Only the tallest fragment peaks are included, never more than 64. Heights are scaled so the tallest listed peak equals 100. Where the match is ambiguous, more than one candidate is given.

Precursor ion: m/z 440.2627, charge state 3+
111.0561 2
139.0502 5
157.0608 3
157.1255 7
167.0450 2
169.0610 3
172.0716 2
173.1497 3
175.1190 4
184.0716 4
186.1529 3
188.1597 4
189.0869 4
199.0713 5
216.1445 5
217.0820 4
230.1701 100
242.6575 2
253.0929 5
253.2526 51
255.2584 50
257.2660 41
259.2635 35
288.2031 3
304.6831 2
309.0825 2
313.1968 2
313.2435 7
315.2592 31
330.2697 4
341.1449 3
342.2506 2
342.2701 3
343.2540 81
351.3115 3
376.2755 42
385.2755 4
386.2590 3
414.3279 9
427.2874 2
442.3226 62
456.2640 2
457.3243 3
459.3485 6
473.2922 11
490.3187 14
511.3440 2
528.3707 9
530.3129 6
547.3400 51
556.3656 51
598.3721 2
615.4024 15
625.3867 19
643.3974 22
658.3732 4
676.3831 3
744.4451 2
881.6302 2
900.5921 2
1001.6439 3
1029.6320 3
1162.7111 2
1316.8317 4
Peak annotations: y(1) +K[+229.1629] (376.2755); y(2) +N (490.3187); y(3) +G (547.3400); y(4) +E (676.3831); b(1) +[+229.1629]-I (343.2540); b(2) +V (442.3226); b(3) +N (556.3656); b(4) +S (643.3974); y(2)-NH3 (473.2922); y(3)-NH3 (530.3129); y(4)-H2O (658.3732); b(4)-H2O (625.3867); a(1) (315.2592); a(2) (414.3279); a(3) (528.3707); a(4) (615.4024); internal GN (172.0716); internal SE-CO (189.0869); internal SE-H2O (199.0713); internal SE (217.0820); intact tag (230.1701)
Call: [+229.1629]-IVNSEGNK[+229.1629] (confidence 99%)
Modifications: a TMT 6/10/11-plex tag on the N-terminus and a TMT 6/10/11-plex tag on K8
Formula: C51[13C]8H101N13[15N]2O18
Mass error: +0.3 ppm
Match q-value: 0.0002

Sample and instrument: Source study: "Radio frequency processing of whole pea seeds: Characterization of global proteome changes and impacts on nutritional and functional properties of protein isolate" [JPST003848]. This one is from Lathyrus oleraceus subsp. oleraceus. Sample conditions: material: seed protein isolate. Protease used: trypsin. MS/MS acquired on Q Exactive.